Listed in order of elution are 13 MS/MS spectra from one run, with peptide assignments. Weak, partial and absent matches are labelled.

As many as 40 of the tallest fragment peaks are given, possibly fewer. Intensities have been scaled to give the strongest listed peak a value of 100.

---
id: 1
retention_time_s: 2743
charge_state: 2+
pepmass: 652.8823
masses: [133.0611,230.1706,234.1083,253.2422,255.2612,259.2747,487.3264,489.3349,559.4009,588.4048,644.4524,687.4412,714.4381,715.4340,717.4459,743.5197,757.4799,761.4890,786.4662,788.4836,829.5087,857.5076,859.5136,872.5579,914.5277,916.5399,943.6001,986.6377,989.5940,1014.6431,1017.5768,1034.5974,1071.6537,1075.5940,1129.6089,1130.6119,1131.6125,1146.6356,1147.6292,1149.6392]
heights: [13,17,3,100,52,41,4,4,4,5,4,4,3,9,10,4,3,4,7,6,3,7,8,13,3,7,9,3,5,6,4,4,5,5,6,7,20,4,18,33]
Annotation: y1 +N (133.0611), y2 +T (234.1083), b2 +[+229.1629]-GK[+229.1629] (644.4524), b3 +V (743.5197), b4 +E (872.5579), b5 +A (943.6001), b6 +A (1014.6431), b7 +G (1071.6537), a6 (986.6377), intact tag (230.1706)
Peptide call: [+229.1629]-GK[+229.1629]VEAAGTN - high
Explained intensity: 17%
Precursor neutral mass: 1303.750 Da
Order not fixed by the main ion series: G1-K2

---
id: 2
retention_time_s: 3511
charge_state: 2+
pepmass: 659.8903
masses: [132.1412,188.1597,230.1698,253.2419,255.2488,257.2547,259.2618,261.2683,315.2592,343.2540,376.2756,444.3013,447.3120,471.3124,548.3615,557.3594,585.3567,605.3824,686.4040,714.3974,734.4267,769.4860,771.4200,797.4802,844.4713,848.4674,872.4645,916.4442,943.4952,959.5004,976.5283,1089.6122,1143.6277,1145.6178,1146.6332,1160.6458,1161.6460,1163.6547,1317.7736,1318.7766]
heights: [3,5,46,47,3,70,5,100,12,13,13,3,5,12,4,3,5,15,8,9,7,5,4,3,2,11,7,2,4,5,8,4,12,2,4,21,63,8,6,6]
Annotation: y1 +K[+229.1629] (376.2756), y2 +A (447.3120), y3 +T (548.3615), y4 +G (605.3824), y5 +E (734.4267), y6 +N (848.4674), y7 +Q (976.5283), b1 +[+229.1629]-L (343.2540), b2 +Q (471.3124), b3 +N (585.3567), b4 +E (714.3974), b5 +G (771.4200), b6 +T (872.4645), b7 +A (943.4952), y7-17 (959.5004), a1 (315.2592), a3 (557.3594), a4 (686.4040), a6 (844.4713), precursor (1318.7766), intact tag (230.1698)
Peptide call: [+229.1629]-LQNEGTAK[+229.1629] - very high
Explained intensity: 35%
Organism: Mytilus galloprovincialis
Precursor neutral mass: 1317.766 Da
Order not fixed by the main ion series: none

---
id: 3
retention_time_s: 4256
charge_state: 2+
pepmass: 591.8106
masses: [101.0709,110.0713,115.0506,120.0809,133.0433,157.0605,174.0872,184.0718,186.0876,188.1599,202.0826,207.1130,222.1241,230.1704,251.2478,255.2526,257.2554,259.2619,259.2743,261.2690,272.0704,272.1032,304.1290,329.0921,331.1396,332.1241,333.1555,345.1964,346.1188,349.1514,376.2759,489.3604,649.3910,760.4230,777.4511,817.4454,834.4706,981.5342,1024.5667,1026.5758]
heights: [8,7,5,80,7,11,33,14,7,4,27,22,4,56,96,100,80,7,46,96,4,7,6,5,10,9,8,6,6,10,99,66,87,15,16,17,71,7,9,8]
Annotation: y1 +K[+229.1629] (376.2759), y2 +L (489.3604), y3 +C[+57.0215] (649.3910), y4 +Q (777.4511), y5 +G (834.4706), y6 +F (981.5342), b2 +NS (202.0826), b3 +F (349.1514), y4-17 (760.4230), y5-17 (817.4454), b2-18 (184.0718), b3-18 (331.1396), b3-17 (332.1241), a2 (174.0872), internal-GQ (186.0876), internal-FGQ (333.1555), internal-GQC[+57.0215] (346.1188), immonium Q (101.0709), immonium F (120.0809), immonium C(cam) (133.0433), intact tag (230.1704)
Peptide call: NSFGQC[+57.0215]LK[+229.1629] - very high
Explained intensity: 55%
Organism: Mytilus galloprovincialis
Precursor neutral mass: 1181.607 Da
Order not fixed by the main ion series: N1-S2

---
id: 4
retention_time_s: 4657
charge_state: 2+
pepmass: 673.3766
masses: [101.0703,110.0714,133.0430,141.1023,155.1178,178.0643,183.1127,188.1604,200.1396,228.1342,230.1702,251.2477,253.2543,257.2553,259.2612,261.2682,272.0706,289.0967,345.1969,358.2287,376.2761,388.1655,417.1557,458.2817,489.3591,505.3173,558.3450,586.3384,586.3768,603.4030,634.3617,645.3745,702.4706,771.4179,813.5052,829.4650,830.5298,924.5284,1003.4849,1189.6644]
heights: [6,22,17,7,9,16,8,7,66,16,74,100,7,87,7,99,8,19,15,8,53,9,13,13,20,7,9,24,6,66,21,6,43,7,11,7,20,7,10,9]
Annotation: y1 +K[+229.1629] (376.2761), y2 +I (489.3591), y3 +N (603.4030), y4 +V (702.4706), y5 +Q (830.5298), b2 +NI (228.1342), b3 +C[+57.0215] (388.1655), y3-17 (586.3768), y5-17 (813.5052), a2 (200.1396), internal-C[+57.0215]QQ (417.1557), immonium Q (101.0703), immonium C(cam) (133.0430), intact tag (230.1702)
Peptide call: NIC[+57.0215]QQVNIK[+229.1629] - very high
Explained intensity: 44%
Organism: Mytilus galloprovincialis
Precursor neutral mass: 1344.739 Da
Order not fixed by the main ion series: N1-I2

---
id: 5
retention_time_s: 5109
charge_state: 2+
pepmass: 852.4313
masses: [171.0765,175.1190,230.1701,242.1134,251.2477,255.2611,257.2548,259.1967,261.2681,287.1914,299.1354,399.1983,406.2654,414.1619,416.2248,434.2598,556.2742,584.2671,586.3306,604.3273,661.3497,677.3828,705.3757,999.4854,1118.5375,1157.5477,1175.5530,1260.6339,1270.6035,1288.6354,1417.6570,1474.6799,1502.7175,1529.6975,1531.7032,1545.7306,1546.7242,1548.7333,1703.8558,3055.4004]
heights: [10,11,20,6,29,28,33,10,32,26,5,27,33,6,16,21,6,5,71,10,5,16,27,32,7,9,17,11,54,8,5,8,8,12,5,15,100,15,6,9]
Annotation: y1 +R (175.1190), y4 +P[+15.9949]GA (416.2248), y6 +GL (586.3306), y10 (999.4854), y12 +GT (1157.5477), y13 +P[+15.9949] (1270.6035), y14 +F (1417.6570), b1 +[+229.1629]-G (287.1914), b2 +F (434.2598), b4 +P[+15.9949]G (604.3273), b5 +T (705.3757), b9 (1118.5375), b10 +G (1175.5530), b11 +L (1288.6354), y4-17 (399.1983), a1 (259.1967), a2 (406.2654), a5 (677.3828), a11 (1260.6339), precursor (1703.8558), internal-P[+15.9949]G (171.0765), internal-P[+15.9949]GA (242.1134), internal-P[+15.9949]GQ (299.1354), internal-P[+15.9949]GQD (414.1619), internal-P[+15.9949]GQDGL (584.2671), intact tag (230.1701)
Peptide call: [+229.1629]-GFP[+15.9949]GTP[+15.9949]GQDGLP[+15.9949]GAR - moderate
Precursor neutral mass: 1702.848 Da

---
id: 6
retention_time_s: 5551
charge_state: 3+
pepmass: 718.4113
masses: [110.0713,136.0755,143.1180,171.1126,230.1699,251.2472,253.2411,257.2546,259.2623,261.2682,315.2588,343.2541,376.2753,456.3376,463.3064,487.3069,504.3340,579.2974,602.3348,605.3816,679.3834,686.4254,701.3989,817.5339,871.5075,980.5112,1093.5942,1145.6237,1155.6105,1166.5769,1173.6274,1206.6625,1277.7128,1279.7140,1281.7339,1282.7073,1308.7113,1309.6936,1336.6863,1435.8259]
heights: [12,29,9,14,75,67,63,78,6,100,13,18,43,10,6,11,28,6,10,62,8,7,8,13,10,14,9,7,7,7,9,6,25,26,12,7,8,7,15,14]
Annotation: y1 +K[+229.1629] (376.2753), y2 +Q (504.3340), y3 +T (605.3816), y5 +VI (817.5339), y10 (1282.7073), b2 +VA (171.1126), b6 (871.5075), b10 (1173.6274), b11 +Y (1336.6863), y2-17 (487.3069), b10-18 (1155.6105), a2 (143.1180), internal-EK[+229.1629]D (602.3348), internal-VEK[+229.1629]D (701.3989), immonium Y (136.0755), intact tag (230.1699)
Peptide call: VAVEK[+229.1629]DTGGSYVITQK[+229.1629] - high
Explained intensity: 40%
Organism: Mytilus galloprovincialis
Precursor neutral mass: 2152.212 Da
Order not fixed by the main ion series: V1-A2, V3-D6, T7-S10, V12-I13

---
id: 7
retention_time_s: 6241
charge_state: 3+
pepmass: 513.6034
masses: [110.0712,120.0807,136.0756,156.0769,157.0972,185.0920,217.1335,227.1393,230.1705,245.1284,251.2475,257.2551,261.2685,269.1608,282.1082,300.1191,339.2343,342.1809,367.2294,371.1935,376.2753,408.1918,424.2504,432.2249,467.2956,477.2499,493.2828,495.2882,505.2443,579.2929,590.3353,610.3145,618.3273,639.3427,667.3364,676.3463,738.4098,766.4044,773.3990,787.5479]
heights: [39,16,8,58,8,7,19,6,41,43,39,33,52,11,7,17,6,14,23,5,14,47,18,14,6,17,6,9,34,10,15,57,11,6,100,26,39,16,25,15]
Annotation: y1 +H (156.0769), y2 +I (269.1608), y3 +Y (432.2249), y4 +F (579.2929), y5 +P (676.3463), y6 +P (773.3990), b1 +[+229.1629]-H (367.2294), b2 +G (424.2504), b3 +A (495.2882), b4 +D (610.3145), b5 +G (667.3364), b6 +V (766.4044), a1 (339.2343), a3 (467.2956), a5 (639.3427), a6 (738.4098), internal-GV (157.0972), internal-PF-28 (217.1335), internal-PF (245.1284), internal-PPF (342.1809), internal-PFY (408.1918), internal-PPFY (505.2443), internal-PPFYI (618.3273), immonium H (110.0712), immonium F (120.0807), immonium Y (136.0756), intact tag (230.1705)
Peptide call: [+229.1629]-HGADGVPPFYIH - very high
Explained intensity: 75%
Precursor neutral mass: 1537.788 Da
Order not fixed by the main ion series: none

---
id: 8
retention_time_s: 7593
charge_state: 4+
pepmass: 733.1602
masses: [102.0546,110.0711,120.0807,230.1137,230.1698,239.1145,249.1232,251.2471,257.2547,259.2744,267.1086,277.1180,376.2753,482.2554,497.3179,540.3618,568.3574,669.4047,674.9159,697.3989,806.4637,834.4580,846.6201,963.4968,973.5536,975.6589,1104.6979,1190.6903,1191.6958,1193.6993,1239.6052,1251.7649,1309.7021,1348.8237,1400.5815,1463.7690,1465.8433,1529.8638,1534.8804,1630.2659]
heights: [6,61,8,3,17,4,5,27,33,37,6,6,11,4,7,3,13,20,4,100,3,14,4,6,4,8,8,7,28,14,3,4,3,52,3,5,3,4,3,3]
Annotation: y1 +K[+229.1629] (376.2753), y3 +LK[+229.1629] (846.6201), y4 +E (975.6589), y5 +E (1104.6979), y6 +F (1251.7649), y7 +P (1348.8237), y7(2+) (674.9159), b4 (497.3179), b5 +A (568.3574), b6 +E (697.3989), b7 +H (834.4580), b8 +E (963.4968), b8(2+) (482.2554), b10 +FE (1239.6052), a5 (540.3618), a6 (669.4047), a7 (806.4637), internal-AGT (230.1137), internal-EH-28 (239.1145), internal-EF-28 (249.1232), internal-EH (267.1086), internal-EF (277.1180), internal-PFEELK[+229.1629] (973.5536), immonium E (102.0546), immonium H (110.0711), immonium F (120.0807), intact tag (230.1698)
Peptide call: RQIVAEHEFEAGTLPFEELK[+229.1629]K[+229.1629] - very high
Explained intensity: 69%
Precursor neutral mass: 2928.612 Da
Order not fixed by the main ion series: R1-V4, F9-E10, A11-L14, L19-K20

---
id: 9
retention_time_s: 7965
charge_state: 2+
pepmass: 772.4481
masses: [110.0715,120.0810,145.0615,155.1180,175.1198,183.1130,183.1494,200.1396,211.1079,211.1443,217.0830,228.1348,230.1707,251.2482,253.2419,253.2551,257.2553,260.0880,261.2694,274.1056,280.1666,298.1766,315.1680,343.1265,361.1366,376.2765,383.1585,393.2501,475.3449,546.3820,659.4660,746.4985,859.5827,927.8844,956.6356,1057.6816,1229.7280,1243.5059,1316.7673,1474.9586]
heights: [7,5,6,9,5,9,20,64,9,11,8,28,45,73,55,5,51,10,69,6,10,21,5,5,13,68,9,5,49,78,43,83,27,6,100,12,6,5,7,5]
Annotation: y1 +K[+229.1629] (376.2765), y2 +V (475.3449), y3 +A (546.3820), y4 +L (659.4660), y5 +S (746.4985), y6 +L (859.5827), y7 +P (956.6356), y8 +T (1057.6816), y10 +GD (1229.7280), y11 +S (1316.7673), b2 +NL (228.1348), b3 +S (315.1680), b2-17 (211.1079), a2 (200.1396), internal-SG (145.0615), internal-PL-28 (183.1494), internal-PL (211.1443), internal-DT (217.0830), internal-SGD (260.0880), internal-GDT (274.1056), internal-PLS-18 (280.1666), internal-PLS (298.1766), internal-SGDT (361.1366), intact tag (230.1707)
Peptide call: NLSGDTPLSLAVK[+229.1629] - very high
Explained intensity: 70%
Organism: Mytilus galloprovincialis
Precursor neutral mass: 1542.882 Da
Order not fixed by the main ion series: N1-L2, G4-D5

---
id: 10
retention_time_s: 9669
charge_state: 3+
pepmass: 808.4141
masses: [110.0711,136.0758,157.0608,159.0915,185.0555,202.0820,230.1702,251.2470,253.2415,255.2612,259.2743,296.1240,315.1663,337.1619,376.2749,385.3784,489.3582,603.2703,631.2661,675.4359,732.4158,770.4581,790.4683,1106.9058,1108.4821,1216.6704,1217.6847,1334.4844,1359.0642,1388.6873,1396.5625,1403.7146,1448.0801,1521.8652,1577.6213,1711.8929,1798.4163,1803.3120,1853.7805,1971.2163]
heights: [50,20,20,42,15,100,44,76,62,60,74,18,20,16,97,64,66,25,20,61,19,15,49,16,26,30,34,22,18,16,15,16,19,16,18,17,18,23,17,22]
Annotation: y1 +K[+229.1629] (376.2749), y2 +I (489.3582), y3 +W (675.4359), y4 +D (790.4683), y8 (1216.6704), b2 +SN (202.0820), b3 +I (315.1663), b10 (1108.4821), b2-17 (185.0555), internal-GAAH (337.1619), immonium H (110.0711), immonium Y (136.0758), immonium W (159.0915), intact tag (230.1702)
Peptide call: SNIYMGAAHYVPSEIDWIK[+229.1629] - high
Explained intensity: 46%
Organism: Mytilus galloprovincialis
Precursor neutral mass: 2422.220 Da
Order not fixed by the main ion series: S1-N2, Y4-Y10, P12-I15

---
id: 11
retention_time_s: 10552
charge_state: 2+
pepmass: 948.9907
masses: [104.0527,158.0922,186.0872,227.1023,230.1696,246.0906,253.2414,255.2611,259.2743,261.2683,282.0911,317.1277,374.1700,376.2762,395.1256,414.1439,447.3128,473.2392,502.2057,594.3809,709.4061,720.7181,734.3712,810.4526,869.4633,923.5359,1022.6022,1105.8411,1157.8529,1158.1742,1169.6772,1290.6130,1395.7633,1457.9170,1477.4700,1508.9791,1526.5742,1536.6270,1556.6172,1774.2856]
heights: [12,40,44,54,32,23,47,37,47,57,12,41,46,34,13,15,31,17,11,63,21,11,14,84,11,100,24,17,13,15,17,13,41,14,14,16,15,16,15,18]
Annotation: y1 +K[+229.1629] (376.2762), y2 +A (447.3128), y3 +F (594.3809), y4 +D (709.4061), y5 +T (810.4526), y6 +L (923.5359), y7 +V (1022.6022), y8 +F (1169.6772), y10 +PE (1395.7633), b2 +NA (186.0872), b3 +M (317.1277), b5 +NA (502.2057), b4-17 (414.1439), a2 (158.0922), internal-PE (227.1023), internal-MN (246.0906), internal-PEF (374.1700), internal-PEFV (473.2392), immonium M (104.0527), intact tag (230.1696)
Peptide call: NAMNAPEFVLTDFAK[+229.1629] - very high
Explained intensity: 64%
Organism: Mytilus galloprovincialis
Precursor neutral mass: 1895.967 Da
Order not fixed by the main ion series: N1-A2, N4-A5, P6-E7

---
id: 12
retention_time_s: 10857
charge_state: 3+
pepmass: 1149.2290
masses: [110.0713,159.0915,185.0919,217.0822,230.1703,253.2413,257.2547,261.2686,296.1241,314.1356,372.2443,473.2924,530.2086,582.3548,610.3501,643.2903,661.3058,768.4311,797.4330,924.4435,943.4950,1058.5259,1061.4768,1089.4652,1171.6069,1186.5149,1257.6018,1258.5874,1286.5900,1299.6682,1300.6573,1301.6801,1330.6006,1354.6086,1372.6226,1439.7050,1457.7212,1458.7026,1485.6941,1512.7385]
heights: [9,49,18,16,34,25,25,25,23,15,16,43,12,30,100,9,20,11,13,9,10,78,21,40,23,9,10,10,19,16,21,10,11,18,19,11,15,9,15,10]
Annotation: y6 (661.3058), b2 +[+229.1629]-AA (372.2443), b3 +T (473.2924), b4 +H (610.3501), b6 +WF (943.4950), b7 +D (1058.5259), b8 +L (1171.6069), b9 +Q (1299.6682), y6-18 (643.2903), a4 (582.3548), internal-PS (185.0919), internal-SE (217.0822), internal-PSE-18 (296.1241), internal-PSE (314.1356), internal-PSETD (530.2086), immonium H (110.0713), immonium W (159.0915), intact tag (230.1703)
Peptide call: [+229.1629]-AATHWFDLQPDEDDC[+57.0215]K[+229.1629]PVSLPSETDL at M+1 - high
Explained intensity: 59%
Precursor neutral mass: 3444.665 Da (M+1 peak)
Order not fixed by the main ion series: A1-A2, W5-F6, P10-L20, P21-L26

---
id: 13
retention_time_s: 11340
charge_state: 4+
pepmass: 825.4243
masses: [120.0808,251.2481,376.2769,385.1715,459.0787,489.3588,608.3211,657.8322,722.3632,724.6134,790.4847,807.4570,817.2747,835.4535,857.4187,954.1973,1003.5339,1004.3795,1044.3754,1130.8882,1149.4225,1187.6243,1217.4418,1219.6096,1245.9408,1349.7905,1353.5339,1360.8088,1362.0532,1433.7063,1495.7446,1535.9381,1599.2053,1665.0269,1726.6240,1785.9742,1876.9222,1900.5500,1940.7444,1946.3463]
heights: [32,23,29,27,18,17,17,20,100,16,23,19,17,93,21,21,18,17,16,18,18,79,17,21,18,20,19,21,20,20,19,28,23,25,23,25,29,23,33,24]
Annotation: y1 +K[+229.1629] (376.2769), y2 +I (489.3588), y8 (1187.6243), b3 +[+229.1629]-NTY (608.3211), b4 +N (722.3632), b5 +L (835.4535), b7 +PA (1003.5339), b9 +TD (1219.6096), b11 +FE (1495.7446), a5 (807.4570), internal-PATD (385.1715), immonium F (120.0808)
Peptide call: [+229.1629]-NTYNLPATDFEVDAAFLPEGDYHIK[+229.1629] - high
Explained intensity: 44%
Organism: Mytilus galloprovincialis
Precursor neutral mass: 3297.668 Da
Order not fixed by the main ion series: N1-Y3, P6-A7, T8-D9, F10-E11, V12-L17, P18-H23

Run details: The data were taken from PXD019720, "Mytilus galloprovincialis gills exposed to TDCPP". The sample is from Mytilus galloprovincialis. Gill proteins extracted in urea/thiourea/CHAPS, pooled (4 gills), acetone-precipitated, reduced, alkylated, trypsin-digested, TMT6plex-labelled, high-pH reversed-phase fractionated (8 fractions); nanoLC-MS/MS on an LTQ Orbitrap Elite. Sample details: run type: fraction series; material: gills; mixed conditions: control, solvent control (acetone) and TDCPP 10 µg/L at 7 and 28 days; extract: high pH reversed-phase peptide fraction; fraction: fraction 4. Protease for the digest: trypsin. Measured on LTQ Orbitrap Elite.